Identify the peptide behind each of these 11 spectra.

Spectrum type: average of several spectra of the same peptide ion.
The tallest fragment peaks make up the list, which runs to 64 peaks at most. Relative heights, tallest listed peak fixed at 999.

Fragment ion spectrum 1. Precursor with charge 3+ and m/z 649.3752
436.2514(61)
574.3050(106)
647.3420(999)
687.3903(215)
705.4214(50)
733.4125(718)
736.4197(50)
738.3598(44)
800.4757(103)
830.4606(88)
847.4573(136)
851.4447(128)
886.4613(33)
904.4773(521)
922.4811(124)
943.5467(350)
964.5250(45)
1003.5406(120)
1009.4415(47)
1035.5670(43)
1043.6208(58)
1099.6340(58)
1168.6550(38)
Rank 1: LPPGPTGLPLVGSLPFLDR (confidence 90%)
Chemical formula: C92H148N22O24; Bond coverage: 6 of 18
Fragment matches: y5 at 647.3420, a8 at 705.4214, b8 at 733.4125, b9 at 830.4606, y7 at 847.4573, y8-18 at 886.4613, y8 at 904.4773, b10 at 943.5467, y9 at 1003.5406, b12 at 1099.6340, b13-18 at 1168.6550

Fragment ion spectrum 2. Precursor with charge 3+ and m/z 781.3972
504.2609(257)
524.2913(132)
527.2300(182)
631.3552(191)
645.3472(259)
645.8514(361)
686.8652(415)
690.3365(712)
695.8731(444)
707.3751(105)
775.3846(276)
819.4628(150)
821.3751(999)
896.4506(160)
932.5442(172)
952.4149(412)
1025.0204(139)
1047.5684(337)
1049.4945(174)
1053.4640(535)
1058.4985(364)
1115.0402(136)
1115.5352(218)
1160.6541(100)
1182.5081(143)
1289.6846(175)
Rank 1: LLNDLHILDLETMMWEEVK (confidence 99%)
Chemical formula: C105H168N24O32S2; Bond coverage: 11 of 18
Fragment matches: y4 at 504.2609, b9^2 at 524.2913, y8^2 at 527.2300, b11^2 at 645.3472, b11^2 M+1 at 645.8514, b12-18^2 at 686.8652, y5 at 690.3365, b12^2 at 695.8731, p-18^3 at 775.3846, b7 at 819.4628, y6 at 821.3751, b8 at 932.5442, y7 at 952.4149, b9 at 1047.5684, y17-18^2 at 1049.4945, y8 at 1053.4640, y17^2 at 1058.4985, y18^2 at 1115.0402, y18^2 M+1 at 1115.5352, b10 at 1160.6541, y9 at 1182.5081, b11 at 1289.6846

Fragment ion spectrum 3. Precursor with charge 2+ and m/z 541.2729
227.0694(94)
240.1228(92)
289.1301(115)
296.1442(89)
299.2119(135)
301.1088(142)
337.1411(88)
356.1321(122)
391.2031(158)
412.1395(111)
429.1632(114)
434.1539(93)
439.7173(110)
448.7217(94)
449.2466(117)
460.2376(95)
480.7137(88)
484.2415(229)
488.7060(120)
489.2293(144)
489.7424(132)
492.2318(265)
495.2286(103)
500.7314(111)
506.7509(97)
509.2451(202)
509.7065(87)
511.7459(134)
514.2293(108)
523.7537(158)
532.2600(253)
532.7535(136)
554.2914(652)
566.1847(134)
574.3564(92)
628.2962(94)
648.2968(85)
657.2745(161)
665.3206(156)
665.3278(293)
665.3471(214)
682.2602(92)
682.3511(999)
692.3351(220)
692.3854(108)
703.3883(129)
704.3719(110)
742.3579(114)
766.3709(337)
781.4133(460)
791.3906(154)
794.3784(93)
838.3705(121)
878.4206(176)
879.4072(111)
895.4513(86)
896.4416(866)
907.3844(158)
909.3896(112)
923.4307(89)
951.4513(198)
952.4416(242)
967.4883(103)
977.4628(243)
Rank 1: NADVQEIHR (confidence 99%)
Chemical formula: C44H72N16O16; Bond coverage: 7 of 8
Fragment matches: b3 at 301.1088, y6^2 at 391.2031, y7-18^2 at 439.7173, y7^2 at 448.7217, y8^2 at 484.2415, p-18^2 at 532.2600, p-17^2 at 532.7535, y4 at 554.2914, b6 at 657.2745, y5-17 at 665.3278, y5 at 682.3511, y6 at 781.4133, y7-18 at 878.4206, y7-17 at 879.4072, y7 at 896.4416, b8 at 907.3844, y8 at 967.4883

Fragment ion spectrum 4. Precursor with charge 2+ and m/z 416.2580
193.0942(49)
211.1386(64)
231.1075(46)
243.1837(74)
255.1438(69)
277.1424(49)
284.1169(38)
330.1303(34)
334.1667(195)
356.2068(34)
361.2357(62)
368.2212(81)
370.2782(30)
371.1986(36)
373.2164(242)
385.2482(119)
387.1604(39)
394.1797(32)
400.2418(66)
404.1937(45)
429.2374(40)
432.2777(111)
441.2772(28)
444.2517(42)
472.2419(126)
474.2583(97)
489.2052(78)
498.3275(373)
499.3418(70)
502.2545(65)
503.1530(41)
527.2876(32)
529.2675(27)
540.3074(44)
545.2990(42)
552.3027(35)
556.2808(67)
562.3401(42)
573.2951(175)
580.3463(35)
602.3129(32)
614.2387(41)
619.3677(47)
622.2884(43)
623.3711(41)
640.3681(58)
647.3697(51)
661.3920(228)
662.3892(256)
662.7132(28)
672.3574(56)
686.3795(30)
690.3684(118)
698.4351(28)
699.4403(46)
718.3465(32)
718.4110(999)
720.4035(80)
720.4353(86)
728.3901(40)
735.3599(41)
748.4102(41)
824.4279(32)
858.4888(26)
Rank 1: LGYILPR (confidence 98%)
Chemical formula: C40H66N10O9; Bond coverage: 4 of 6
Fragment matches: y2-17 at 255.1438, b3 at 334.1667, y3-17 at 368.2212, y3 at 385.2482, b4-18 at 429.2374, y4 at 498.3275, y5 at 661.3920, y6 at 718.4110

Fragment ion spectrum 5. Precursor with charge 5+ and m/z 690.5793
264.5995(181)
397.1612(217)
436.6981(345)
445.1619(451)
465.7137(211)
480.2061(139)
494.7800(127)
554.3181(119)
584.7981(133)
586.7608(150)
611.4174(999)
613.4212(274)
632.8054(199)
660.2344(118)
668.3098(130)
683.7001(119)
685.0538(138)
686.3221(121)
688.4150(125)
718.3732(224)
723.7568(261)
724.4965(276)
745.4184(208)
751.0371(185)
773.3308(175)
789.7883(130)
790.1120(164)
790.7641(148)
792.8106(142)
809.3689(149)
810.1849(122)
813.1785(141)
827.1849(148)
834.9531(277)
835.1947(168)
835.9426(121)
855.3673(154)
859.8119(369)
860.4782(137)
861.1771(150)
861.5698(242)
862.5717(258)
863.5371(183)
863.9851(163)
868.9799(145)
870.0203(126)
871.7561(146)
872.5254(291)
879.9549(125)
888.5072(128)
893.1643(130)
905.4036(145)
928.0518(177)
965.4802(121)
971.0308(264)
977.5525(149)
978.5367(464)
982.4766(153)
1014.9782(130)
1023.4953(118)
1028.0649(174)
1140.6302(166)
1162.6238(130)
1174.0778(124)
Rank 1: LSQFC[Carbamidomethyl]HVPISNIVNLHDVTNIWHIPLLLR (confidence 90%)
Chemical formula: C159H250N44O40S; Bond coverage: 11 of 28
Fragment matches: internal C[Carbamidomethyl]HV at 397.1612, b7^2 at 436.6981, internal FC[Carbamidomethyl]H at 445.1619, y5 at 611.4174, y17^3 at 685.0538, y11^2 at 688.4150, y6 at 724.4965, b6 at 773.3308, y20^3 at 789.7883, y20^3 M+1 at 790.1120, b7-17 at 855.3673, y22^3 at 859.8119, y7 at 861.5698, y7 M+1 at 862.5717, y14^2 at 863.9851, y16^2 at 977.5525, y19^2 at 1140.6302

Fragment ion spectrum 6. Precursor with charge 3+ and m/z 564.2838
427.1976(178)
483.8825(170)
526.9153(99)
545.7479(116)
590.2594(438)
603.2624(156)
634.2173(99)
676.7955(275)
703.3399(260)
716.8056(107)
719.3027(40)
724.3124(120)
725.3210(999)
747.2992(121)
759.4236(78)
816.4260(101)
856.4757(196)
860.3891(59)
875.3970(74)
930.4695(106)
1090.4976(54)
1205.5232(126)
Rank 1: LKPFN[Deamidated]C[Carbamidomethyl]NLLYHDR (confidence 98%)
Chemical formula: C76H115N21O21S; Bond coverage: 9 of 12
Fragment matches: y3 at 427.1976, y11^3 at 483.8825, y8^2 at 545.7479, y4 at 590.2594, y9^2 at 603.2624, internal PFN[Deamidated]C[Carbamidomethyl]N at 634.2173, y10^2 at 676.7955, y5 at 703.3399, y11-17^2 at 716.8056, y11^2 at 725.3210, internal PFN[Deamidated]C[Carbamidomethyl]NL at 747.2992, y6 at 816.4260, b7 at 875.3970, y7 at 930.4695, y8 at 1090.4976, y9 at 1205.5232

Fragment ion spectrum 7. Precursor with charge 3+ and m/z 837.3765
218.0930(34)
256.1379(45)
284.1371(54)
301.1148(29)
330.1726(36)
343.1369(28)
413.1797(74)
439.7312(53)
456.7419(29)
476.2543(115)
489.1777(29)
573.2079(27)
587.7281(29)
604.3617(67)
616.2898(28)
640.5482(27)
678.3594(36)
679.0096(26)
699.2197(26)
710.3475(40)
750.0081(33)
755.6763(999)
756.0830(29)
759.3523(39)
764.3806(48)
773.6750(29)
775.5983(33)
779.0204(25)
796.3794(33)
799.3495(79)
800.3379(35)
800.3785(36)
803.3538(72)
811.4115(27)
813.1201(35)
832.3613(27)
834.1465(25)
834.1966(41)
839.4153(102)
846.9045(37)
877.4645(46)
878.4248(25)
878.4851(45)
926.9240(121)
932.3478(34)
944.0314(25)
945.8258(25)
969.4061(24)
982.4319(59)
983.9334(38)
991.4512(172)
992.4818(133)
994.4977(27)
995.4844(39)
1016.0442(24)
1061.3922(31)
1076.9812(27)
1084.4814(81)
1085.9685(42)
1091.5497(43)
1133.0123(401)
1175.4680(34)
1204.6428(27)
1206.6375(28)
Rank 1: NMPWEC[Carbamidomethyl]TEEELVDLC[Carbamidomethyl]KPFGR (confidence 99%)
Chemical formula: C108H164N28O35S3; Bond coverage: 14 of 19
Fragment matches: a2 at 218.0930, b3 at 343.1369, internal PWE at 413.1797, y4 at 476.2543, internal TEEE at 489.1777, internal PWEC[Carbamidomethyl] at 573.2079, y5 at 604.3617, y18^3 at 755.6763, y6 at 764.3806, y13^2 at 796.3794, y19^3 at 799.3495, y14^2 at 846.9045, y7 at 877.4645, y15^2 at 926.9240, y16-18^2 at 982.4319, y16^2 at 991.4512, y8 at 992.4818, y17^2 at 1084.4814, y9 at 1091.5497, y18^2 at 1133.0123, y10 at 1204.6428

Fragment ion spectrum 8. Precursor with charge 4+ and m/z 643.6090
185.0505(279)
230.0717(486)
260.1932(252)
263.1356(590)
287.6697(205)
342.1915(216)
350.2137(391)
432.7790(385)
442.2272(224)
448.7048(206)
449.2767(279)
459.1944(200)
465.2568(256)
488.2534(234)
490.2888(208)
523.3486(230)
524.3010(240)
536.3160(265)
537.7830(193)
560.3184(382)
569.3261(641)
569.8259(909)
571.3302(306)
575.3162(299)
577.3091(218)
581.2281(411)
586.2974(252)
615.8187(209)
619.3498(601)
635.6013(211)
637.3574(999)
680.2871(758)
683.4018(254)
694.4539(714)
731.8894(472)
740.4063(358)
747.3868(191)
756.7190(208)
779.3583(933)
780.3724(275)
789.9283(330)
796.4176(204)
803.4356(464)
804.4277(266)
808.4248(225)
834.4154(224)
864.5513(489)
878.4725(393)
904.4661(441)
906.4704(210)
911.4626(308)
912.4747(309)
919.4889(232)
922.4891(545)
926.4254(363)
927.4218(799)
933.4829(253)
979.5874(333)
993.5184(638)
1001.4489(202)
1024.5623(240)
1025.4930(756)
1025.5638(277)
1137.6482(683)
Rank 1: LVHVSTPSTAVDNIGTDAVHLLALK (confidence 99%)
Chemical formula: C114H191N31O36; Bond coverage: 13 of 24
Fragment matches: internal DN at 230.0717, y2 at 260.1932, b3 at 350.2137, y8^2 at 432.7790, internal VDNI at 442.2272, b4 at 449.2767, b10-18^2 at 488.2534, y9^2 at 490.2888, b5 at 536.3160, b11-18^2 at 537.7830, y11-18^2 at 560.3184, y11^2 at 569.3261, b6-18 at 619.3498, b6 at 637.3574, y6 at 694.4539, y14-17^2 at 731.8894, y14^2 at 740.4063, y15^2 at 789.9283, b8-18 at 803.4356, b8-18 M+1 at 804.4277, y8 at 864.5513, b9-18 at 904.4661, y18^2 at 919.4889, b9 at 922.4891, y9 at 979.5874, b10 at 993.5184, y11 at 1137.6482

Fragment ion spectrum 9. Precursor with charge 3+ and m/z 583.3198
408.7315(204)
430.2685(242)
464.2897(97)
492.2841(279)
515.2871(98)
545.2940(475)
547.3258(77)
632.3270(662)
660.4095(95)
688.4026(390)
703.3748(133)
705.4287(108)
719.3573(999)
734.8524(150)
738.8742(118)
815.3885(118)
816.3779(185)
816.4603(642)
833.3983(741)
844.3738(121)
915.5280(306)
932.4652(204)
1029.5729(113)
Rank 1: LQLHPVQVNSSDALAR (confidence 99%)
Chemical formula: C75H126N24O24; Bond coverage: 8 of 15
Fragment matches: b7^2 at 408.7315, y4 at 430.2685, a4 at 464.2897, b4 at 492.2841, b9^2 at 515.2871, y5 at 545.2940, y6 at 632.3270, a6 at 660.4095, b6 at 688.4026, y7 at 719.3573, y8-18 at 815.3885, y8-17 at 816.3779, b7 at 816.4603, y8 at 833.3983, b8 at 915.5280, y9 at 932.4652, b9 at 1029.5729

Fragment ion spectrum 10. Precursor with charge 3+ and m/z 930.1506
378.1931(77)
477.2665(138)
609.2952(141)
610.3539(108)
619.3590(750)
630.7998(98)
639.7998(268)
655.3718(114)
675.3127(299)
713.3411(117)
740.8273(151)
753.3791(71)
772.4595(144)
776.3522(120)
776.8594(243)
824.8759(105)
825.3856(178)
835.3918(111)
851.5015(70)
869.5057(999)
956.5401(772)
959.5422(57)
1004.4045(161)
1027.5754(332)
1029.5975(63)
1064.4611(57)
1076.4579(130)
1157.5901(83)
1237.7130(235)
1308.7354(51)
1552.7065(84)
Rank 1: LTYVC[Carbamidomethyl]PTKGEEAMAPIASPTGGAVLVR (confidence 90%)
Chemical formula: C122H202N32O38S2; Bond coverage: 12 of 26
Fragment matches: b3 at 378.1931, b4 at 477.2665, y13-18^2 at 610.3539, y13^2 at 619.3590, b11-18^2 at 630.7998, b11^2 at 639.7998, b12^2 at 675.3127, b13^2 at 740.8273, y8 at 772.4595, b14^2 at 776.3522, b15^2 at 824.8759, b15^2 M+1 at 825.3856, b7 at 835.3918, y9-18 at 851.5015, y9 at 869.5057, y10 at 956.5401, y11 at 1027.5754, y13 at 1237.7130, y14 at 1308.7354

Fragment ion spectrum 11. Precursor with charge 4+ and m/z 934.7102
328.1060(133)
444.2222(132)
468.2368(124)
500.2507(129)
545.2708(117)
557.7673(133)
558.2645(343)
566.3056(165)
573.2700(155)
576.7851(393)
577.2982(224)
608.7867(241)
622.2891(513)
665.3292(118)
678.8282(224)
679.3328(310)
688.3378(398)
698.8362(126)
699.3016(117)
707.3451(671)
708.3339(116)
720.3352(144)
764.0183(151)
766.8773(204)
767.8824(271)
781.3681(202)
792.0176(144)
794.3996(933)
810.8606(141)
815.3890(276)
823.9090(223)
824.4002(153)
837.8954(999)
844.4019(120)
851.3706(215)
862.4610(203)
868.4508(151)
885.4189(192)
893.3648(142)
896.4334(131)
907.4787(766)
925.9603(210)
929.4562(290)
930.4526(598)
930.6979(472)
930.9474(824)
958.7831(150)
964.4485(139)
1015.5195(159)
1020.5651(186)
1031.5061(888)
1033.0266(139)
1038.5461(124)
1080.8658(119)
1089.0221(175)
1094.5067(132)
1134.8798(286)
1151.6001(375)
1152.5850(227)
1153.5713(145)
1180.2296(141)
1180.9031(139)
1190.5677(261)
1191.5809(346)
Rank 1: PTHYHILHDEIGFNPDDLQELVHSLSYVYQR (confidence 90%)
Chemical formula: C170H247N45O51; Bond coverage: 10 of 30
Fragment matches: internal PDD at 328.1060, b8^2 at 500.2507, b9^2 at 557.7673, y9^2 at 576.7851, b10^2 at 622.2891, b11^2 at 678.8282, b11^2 M+1 at 679.3328, b12^2 at 707.3451, y6 at 815.3890, b14^2 at 837.8954, b7 at 862.4610, p-17^4 at 930.4526, p-17^4 M+1 at 930.6979, p-17^4 M+2 at 930.9474, y24^3 at 958.7831, y8 at 1015.5195, y17^2 at 1031.5061, y9 at 1152.5850, y9 M+1 at 1153.5713, y20^2 at 1190.5677

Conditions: Sampled organism(s): Zea mays. Fragmentation: CID.